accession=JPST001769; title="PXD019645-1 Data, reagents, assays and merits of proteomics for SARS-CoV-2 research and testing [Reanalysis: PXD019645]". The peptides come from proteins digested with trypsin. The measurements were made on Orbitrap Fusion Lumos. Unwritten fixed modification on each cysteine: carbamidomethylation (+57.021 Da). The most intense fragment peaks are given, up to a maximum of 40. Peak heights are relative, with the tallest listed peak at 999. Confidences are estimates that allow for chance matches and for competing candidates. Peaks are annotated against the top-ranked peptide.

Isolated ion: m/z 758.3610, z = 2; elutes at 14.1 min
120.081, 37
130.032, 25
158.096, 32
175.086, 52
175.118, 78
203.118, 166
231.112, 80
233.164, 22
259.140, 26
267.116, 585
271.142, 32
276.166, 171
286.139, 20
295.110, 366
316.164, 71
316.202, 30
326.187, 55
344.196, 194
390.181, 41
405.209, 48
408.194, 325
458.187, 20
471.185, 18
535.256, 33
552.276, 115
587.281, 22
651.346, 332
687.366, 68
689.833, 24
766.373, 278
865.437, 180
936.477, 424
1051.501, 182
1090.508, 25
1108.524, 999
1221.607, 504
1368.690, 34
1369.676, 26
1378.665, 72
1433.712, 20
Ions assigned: 175.118 = y1 +R, 276.166 = y2 +T, 405.209 = y3 +E, 552.276 = y4 +F, 651.346 = y5 +V, 766.373 = y6 +D, 865.437 = y7 +V, 936.477 = y8 +A, 1051.501 = y9 +D, 1108.524 = y10 +G, 1221.607 = y11 +L, 295.110 = b2 +M[+15.9949]F, 408.194 = b3 +L, 259.140 = y2-NH3, 1090.508 = y10-H2O, 231.112 = b2-CH4SO, 344.196 = b3-CH4SO, 390.181 = b3-H2O, 587.281 = b6-CH4SO, 267.116 = a2, 286.139 = int(LGD), 120.081 = imm. F
First choice: M[+15.9949]FLGDAVDVFETR - 99%
Mods: oxidation on M1
Intensity explained: 86%
Bond coverage: 11 of 12
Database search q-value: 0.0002